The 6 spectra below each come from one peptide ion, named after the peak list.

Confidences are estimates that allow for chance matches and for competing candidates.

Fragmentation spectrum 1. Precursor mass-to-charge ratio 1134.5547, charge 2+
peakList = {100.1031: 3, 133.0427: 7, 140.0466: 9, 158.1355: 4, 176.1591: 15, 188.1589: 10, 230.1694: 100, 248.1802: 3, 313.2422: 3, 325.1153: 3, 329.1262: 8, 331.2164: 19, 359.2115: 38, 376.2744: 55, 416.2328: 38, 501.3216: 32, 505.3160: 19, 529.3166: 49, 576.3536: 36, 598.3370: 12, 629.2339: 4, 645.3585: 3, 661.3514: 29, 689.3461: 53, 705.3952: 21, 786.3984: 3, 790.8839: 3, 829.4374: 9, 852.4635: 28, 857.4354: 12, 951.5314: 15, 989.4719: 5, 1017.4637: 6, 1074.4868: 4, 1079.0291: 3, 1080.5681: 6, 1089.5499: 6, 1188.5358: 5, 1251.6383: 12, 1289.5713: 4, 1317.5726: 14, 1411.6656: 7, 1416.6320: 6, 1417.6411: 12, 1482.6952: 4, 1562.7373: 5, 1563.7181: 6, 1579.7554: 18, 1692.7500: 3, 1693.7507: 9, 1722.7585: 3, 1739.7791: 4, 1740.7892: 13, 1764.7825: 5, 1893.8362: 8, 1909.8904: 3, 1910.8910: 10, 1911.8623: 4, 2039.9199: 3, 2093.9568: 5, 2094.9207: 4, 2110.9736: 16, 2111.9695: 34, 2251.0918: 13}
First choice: (+229.16)-EGIC(+57.02)PAC(+57.02)GNEVFEAEK(+229.16) (near certain)
Mods: a TMT 6/10/11-plex tag on the N-terminus, carbamidomethylation on C4, carbamidomethylation on C7 and a TMT 6/10/11-plex tag on K16
Chemical formula: C91[13C]8H156N22[15N]2O32S2
Source protein: Cysteine and glycine-rich protein (muscle Lim 1.2, I2G9D7)
Species: Nematostella vectensis
Measured neutral mass: 2267.095 Da
Residues whose order the peaks leave open: none
Peak annotations: 230.1694 is whole tag | 376.2744 is y1 | 689.3461 is b4 | 529.3166 is b3 | 416.2328 is b2 | 359.2115 is b1 | 576.3536 is y3 | 501.3216 is a3 | 661.3514 is a4 | 852.4635 is y5 | 705.3952 is y4 | 331.2164 is a1 | 505.3160 is y2 | 1579.7554 is y12 | 951.5314 is y6 | 1317.5726 is b10 | 1251.6383 is y9 | 857.4354 is b6 | 829.4374 is a6 | 329.1262 is int C(+57.02)PA | 133.0427 is Imm-C(cam) | 1411.6656 is y10 | 1563.7181 is b12 | 1017.4637 is b7 | 1080.5681 is y7 | 1416.6320 is b11 | 989.4719 is a7 | 1188.5358 is b9 | 1562.7373 is y12-NH3 | 629.2339 is int PAC(+57.02)GNE | 1739.7791 is y13 | 1482.6952 is y11 | 1074.4868 is b8 | 1289.5713 is a10 | 1692.7500 is b13 | 786.3984 is b5 | 1909.8904 is y15 | 1722.7585 is y13-NH3

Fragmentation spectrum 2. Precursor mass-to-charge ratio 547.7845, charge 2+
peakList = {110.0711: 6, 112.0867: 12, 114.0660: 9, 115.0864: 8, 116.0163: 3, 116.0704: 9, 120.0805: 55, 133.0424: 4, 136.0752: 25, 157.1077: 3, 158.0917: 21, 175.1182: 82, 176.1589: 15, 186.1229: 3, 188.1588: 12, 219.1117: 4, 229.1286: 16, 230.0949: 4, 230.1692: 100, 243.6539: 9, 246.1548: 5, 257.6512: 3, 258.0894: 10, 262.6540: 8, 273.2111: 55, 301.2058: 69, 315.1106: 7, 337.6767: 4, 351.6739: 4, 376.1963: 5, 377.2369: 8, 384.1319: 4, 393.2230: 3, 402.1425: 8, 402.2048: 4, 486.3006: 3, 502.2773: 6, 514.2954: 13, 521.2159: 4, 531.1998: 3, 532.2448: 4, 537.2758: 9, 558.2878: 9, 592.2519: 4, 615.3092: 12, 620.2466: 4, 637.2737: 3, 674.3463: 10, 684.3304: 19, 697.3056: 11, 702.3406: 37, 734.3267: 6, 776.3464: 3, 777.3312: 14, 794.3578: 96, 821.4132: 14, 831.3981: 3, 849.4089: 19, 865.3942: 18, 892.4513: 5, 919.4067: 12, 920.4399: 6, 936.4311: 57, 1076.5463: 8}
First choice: (+229.16)-APC(+57.02)GSFAR (near certain)
Mods: a TMT 6/10/11-plex tag on the N-terminus and carbamidomethylation on C3
Chemical formula: C44[13C]4H76N13[15N]O13S
Source protein: Kazal-like domain-containing protein (NEMVEDRAFT_v1g8226, A7T5U4)
Species: Nematostella vectensis
Measured neutral mass: 1093.554 Da
Residues whose order the peaks leave open: none
Peak annotations: 230.1692 is whole tag | 794.3578 is y7 | 175.1182 is y1 | 301.2058 is b1 | 120.0805 is Imm-F | 273.2111 is a1 | 702.3406 is b5 | 158.0917 is y1-NH3 | 684.3304 is b5-H2O | 849.4089 is b6 | 229.1286 is y2-NH3 | 777.3312 is y7-NH3 | 821.4132 is a6 | 615.3092 is b4 | 112.0867 is Imm-R-NH3 | 697.3056 is y6 | 258.0894 is int PC(+57.02) | 674.3463 is a5 | 558.2878 is b3 | 537.2758 is y5 | 402.1425 is int PC(+57.02)GS | 315.1106 is int PC(+57.02)G | 920.4399 is b7 | 376.1963 is y3-NH3 | 246.1548 is y2 | 892.4513 is a7 | 620.2466 is int PC(+57.02)GSFA | 230.0949 is int PC(+57.02)-CO | 219.1117 is int FA | 133.0424 is Imm-C(cam) | 393.2230 is y3 | 776.3464 is y7-H2O | 831.3981 is b6-H2O | 157.1077 is y1-H2O

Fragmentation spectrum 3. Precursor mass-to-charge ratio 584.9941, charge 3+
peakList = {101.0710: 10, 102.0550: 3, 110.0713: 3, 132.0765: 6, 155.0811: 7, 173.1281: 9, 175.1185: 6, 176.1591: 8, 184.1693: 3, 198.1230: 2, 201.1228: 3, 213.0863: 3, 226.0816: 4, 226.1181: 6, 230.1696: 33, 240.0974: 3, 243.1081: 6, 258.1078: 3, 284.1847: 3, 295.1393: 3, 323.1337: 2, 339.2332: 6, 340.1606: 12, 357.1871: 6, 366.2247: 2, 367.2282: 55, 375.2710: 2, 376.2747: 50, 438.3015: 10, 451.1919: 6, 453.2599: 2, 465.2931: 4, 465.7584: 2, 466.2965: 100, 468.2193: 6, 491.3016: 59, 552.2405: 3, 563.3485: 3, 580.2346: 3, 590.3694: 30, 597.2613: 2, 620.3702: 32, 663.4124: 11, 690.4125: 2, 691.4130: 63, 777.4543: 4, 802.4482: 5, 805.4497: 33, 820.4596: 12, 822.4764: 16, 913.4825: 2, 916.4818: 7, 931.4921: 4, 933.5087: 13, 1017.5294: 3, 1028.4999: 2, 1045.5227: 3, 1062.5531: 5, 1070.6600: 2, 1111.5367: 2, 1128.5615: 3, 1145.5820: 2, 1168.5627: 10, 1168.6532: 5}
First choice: (+229.16)-HVPGANQETVDK(+229.16) (near certain)
Mods: a TMT 6/10/11-plex tag on the N-terminus and a TMT 6/10/11-plex tag on K12
Chemical formula: C70[13C]8H127N19[15N]2O24
Source protein: RRM domain-containing protein (NEMVEDRAFT_v1g210983, A7SEF0)
Species: Nematostella vectensis
Measured neutral mass: 1751.960 Da
Residues whose order the peaks leave open: none
Peak annotations: 466.2965 is b2 | 691.4130 is b5 | 491.3016 is y2 | 367.2282 is b1 | 376.2747 is y1 | 805.4497 is b6 | 230.1696 is whole tag | 620.3702 is b4 | 590.3694 is y3 | 933.5087 is b7 | 820.4596 is y5 | 340.1606 is int PGAN | 663.4124 is a5 | 101.0710 is Imm-Q | 438.3015 is a2 | 173.1281 is int TV-CO | 155.0811 is int PG | 916.4818 is b7-NH3 | 243.1081 is int NQ | 226.1181 is int PGA | 339.2332 is a1 | 468.2193 is int PGANQ | 802.4482 is y5-H2O | 1062.5531 is b8 | 931.4921 is y6-NH3 | 777.4543 is a6 | 1045.5227 is b8-NH3 | 258.1078 is int QE | 563.3485 is b3 | 102.0550 is Imm-E | 240.0974 is int QE-H2O | 201.1228 is int TV | 110.0713 is Imm-H | 465.7584 is y6-H2O 2+ | 597.2613 is int PGANQE | 1145.5820 is b9-H2O

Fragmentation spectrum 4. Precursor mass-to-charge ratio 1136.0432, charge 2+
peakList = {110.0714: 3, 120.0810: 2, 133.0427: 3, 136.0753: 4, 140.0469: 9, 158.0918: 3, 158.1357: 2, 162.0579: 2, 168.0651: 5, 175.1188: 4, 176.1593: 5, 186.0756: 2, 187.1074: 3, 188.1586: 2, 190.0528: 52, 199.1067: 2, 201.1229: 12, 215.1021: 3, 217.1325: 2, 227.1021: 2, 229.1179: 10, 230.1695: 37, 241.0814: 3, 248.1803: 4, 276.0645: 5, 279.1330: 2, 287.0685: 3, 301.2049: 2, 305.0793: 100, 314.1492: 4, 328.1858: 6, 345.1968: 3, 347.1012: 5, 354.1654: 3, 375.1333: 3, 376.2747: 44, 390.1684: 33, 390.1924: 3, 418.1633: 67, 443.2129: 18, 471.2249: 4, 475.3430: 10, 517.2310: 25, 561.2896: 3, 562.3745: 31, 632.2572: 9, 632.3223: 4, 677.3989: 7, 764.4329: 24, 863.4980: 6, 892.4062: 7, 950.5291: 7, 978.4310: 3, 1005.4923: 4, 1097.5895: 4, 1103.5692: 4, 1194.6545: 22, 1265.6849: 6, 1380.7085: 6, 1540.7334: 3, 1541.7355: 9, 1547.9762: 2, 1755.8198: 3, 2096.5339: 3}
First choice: (+42.01)-M(+15.99)DLVDVC(+57.02)DAPFSVSDSVK(+229.16) (near certain)
Mods: acetylation on the N-terminus, oxidation on M1, carbamidomethylation on C7 and a TMT 6/10/11-plex tag on K18
Chemical formula: C94[13C]4H156N21[15N]O35S2
Source protein: Uncharacterized protein (NEMVEDRAFT_v1g245328, A7SHL9)
Species: Nematostella vectensis
Measured neutral mass: 2270.072 Da
Residues whose order the peaks leave open: P10-F11
Peak annotations: 305.0793 is b2 | 418.1633 is b3 | 190.0528 is b1 | 376.2747 is y1 | 230.1695 is whole tag | 390.1684 is a3 | 562.3745 is y3 | 517.2310 is b4 | 764.4329 is y5 | 1194.6545 is y9 | 443.2129 is int DLVD | 201.1229 is int DL-CO | 229.1179 is int DL | 475.3430 is y2 | 632.2572 is b5 | 677.3989 is y4 | 950.5291 is y7 | 328.1858 is int DLV | 863.4980 is y6 | 1380.7085 is y11 | 1265.6849 is y10 | 347.1012 is int C(+57.02)DA | 276.0645 is int C(+57.02)D | 241.0814 is b2-CH4SO | 1540.7334 is y12 | 215.1021 is int VD | 287.0685 is b2-H2O | 187.1074 is int SV | 133.0427 is Imm-C(cam) | 354.1654 is b3-CH4SO | 375.1333 is int DVC(+57.02) | 162.0579 is a1 | 120.0810 is Imm-F

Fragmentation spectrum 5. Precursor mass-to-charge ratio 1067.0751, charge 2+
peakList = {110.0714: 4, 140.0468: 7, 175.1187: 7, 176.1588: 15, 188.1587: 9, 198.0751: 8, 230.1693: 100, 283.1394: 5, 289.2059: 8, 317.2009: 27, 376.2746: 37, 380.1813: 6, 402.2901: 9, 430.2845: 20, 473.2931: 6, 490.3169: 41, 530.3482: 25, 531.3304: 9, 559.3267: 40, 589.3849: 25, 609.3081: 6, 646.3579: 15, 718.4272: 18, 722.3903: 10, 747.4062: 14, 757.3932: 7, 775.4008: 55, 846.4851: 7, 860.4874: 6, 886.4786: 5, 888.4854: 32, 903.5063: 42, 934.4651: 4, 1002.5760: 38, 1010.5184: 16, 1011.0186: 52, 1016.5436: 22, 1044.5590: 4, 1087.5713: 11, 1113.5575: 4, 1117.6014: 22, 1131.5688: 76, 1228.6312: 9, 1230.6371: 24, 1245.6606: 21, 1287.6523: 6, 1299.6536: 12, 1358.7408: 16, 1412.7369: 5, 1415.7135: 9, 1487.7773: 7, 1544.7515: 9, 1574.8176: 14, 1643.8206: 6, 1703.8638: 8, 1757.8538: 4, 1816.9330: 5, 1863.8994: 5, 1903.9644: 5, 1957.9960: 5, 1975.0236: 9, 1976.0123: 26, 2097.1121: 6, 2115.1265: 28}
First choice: (+229.16)-SLESEIQDVGQEVNK(+229.16) (near certain)
Mods: a TMT 6/10/11-plex tag on the N-terminus and a TMT 6/10/11-plex tag on K15
Chemical formula: C85[13C]8H155N21[15N]2O33
Source protein: Uncharacterized protein (NEMVEDRAFT_v1g223229, A7T734)
Species: Nematostella vectensis
Measured neutral mass: 2132.136 Da
Residues whose order the peaks leave open: none
Peak annotations: 230.1693 is whole tag | 1131.5688 is b8 | 775.4008 is b5 | 903.5063 is y6 | 490.3169 is y2 | 559.3267 is b3 | 1002.5760 is y7 | 376.2746 is y1 | 888.4854 is b6 | 317.2009 is b1 | 589.3849 is y3 | 1230.6371 is b9 | 1117.6014 is y8 | 1016.5436 is b7 | 1245.6606 is y9 | 430.2845 is b2 | 718.4272 is y4 | 1358.7408 is y10 | 646.3579 is b4 | 747.4062 is a5 | 1574.8176 is y12 | 402.2901 is a2 | 1544.7515 is b12 | 1228.6312 is y9-NH3 | 1415.7135 is b11 | 531.3304 is a3 | 289.2059 is a1 | 1703.8638 is y13 | 1487.7773 is y11 | 846.4851 is y5 | 757.3932 is b5-H2O | 860.4874 is a6 | 1287.6523 is b10 | 473.2931 is y2-NH3 | 1643.8206 is b13 | 886.4786 is y6-NH3 | 1816.9330 is y14 | 1113.5575 is b8-H2O | 1757.8538 is b14

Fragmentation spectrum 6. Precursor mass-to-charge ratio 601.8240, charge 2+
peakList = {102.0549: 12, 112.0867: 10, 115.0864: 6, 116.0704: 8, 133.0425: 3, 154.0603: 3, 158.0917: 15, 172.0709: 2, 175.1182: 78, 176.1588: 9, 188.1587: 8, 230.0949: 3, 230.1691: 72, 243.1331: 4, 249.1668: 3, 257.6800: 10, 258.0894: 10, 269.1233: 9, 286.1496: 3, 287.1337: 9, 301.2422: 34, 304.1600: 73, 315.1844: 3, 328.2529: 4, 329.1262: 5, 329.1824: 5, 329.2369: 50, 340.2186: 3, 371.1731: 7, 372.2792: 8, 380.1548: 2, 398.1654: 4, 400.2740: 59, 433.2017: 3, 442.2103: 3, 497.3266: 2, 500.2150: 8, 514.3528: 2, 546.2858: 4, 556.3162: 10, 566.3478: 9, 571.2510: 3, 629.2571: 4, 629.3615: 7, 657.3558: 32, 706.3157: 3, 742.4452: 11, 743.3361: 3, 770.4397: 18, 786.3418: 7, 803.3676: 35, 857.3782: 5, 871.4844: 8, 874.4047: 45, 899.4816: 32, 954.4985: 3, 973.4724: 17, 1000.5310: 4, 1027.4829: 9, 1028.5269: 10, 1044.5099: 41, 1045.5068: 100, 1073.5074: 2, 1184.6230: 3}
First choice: (+229.16)-VAPC(+57.02)LEER (near certain)
Mods: a TMT 6/10/11-plex tag on the N-terminus and carbamidomethylation on C4
Chemical formula: C48[13C]4H88N13[15N]O16S
Source protein: Sodium/calcium exchanger membrane region domain-containing protein (NEMVEDRAFT_v1g214543, A7SMH8)
Species: Nematostella vectensis
Measured neutral mass: 1201.633 Da
Residues whose order the peaks leave open: none
Peak annotations: 175.1182 is y1 | 304.1600 is y2 | 230.1691 is whole tag | 400.2740 is b2 | 329.2369 is b1 | 874.4047 is y7 | 803.3676 is y6 | 301.2422 is a1 | 899.4816 is b6 | 657.3558 is b4 | 770.4397 is b5 | 158.0917 is y1-NH3 | 102.0549 is Imm-E | 742.4452 is a5 | 112.0867 is Imm-R-NH3 | 1028.5269 is b7 | 258.0894 is int PC(+57.02) | 287.1337 is y2-NH3 | 871.4844 is a6 | 500.2150 is int PC(+57.02)LE | 372.2792 is a2 | 629.3615 is a4 | 371.1731 is int PC(+57.02)L | 786.3418 is y6-NH3 | 857.3782 is y7-NH3 | 329.1262 is int APC(+57.02) | 546.2858 is y4 | 629.2571 is int PC(+57.02)LEE | 1000.5310 is a7 | 243.1331 is int LE | 286.1496 is y2-H2O | 442.2103 is int APC(+57.02)L | 706.3157 is y5 | 133.0425 is Imm-C(cam) | 230.0949 is int PC(+57.02)-CO | 433.2017 is y3 | 497.3266 is b3

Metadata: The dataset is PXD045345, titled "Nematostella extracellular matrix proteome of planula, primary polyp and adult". Species: Nematostella vectensis. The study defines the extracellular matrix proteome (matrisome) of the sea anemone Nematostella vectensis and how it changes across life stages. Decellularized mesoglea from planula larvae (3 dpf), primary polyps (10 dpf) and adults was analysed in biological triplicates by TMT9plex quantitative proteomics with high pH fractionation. The digestion used trypsin. The peptides were measured on Q Exactive.